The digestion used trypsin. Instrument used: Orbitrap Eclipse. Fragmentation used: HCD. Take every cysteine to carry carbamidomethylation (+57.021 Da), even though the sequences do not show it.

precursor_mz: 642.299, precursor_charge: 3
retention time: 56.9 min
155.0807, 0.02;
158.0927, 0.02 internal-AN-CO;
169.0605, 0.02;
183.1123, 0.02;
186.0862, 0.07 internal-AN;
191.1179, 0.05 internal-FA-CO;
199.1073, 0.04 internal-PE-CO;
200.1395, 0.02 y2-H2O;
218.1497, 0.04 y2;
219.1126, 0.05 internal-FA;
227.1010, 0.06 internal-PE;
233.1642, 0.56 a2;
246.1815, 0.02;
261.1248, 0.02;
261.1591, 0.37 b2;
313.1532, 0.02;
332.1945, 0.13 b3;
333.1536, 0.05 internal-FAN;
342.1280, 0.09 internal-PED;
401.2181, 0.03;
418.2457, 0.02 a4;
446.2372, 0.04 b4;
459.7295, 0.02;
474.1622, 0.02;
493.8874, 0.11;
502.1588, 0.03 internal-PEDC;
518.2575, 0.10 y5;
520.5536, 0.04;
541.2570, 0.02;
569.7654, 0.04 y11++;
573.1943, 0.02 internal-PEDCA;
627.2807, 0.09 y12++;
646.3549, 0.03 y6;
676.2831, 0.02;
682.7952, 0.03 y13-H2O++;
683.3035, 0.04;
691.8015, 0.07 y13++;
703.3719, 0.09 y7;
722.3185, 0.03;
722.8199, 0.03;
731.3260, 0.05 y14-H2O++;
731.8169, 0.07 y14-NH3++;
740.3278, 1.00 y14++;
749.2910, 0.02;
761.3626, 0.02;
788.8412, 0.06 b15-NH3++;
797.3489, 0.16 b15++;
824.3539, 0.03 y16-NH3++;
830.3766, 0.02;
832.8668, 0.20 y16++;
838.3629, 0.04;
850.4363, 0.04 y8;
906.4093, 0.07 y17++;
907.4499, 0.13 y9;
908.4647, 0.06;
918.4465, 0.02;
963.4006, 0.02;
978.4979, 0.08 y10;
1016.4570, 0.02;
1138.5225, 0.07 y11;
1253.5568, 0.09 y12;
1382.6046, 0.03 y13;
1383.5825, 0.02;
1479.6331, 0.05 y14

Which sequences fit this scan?
IFANPEDCAGFGKGENAK
Est. probability: 99%
Not ruled out: n/a

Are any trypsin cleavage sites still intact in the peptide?
The missed-cleavage count is 1, with no cut after K13.

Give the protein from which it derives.
Microsomal glutathione S-transferase 1 (H671_8g19410, A0A061HWY0), residues 134 to 151 (not unique: other genes encoding it, 1).

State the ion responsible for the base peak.
m/z 740.3278 is identified as y14++, representing the last 14 residues (PEDCAGFGKGENAK), charge 2+.

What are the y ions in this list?
y2, y5, y6, y7, y8, y9, y10, y11, y12, y13, y14, y16 and y17.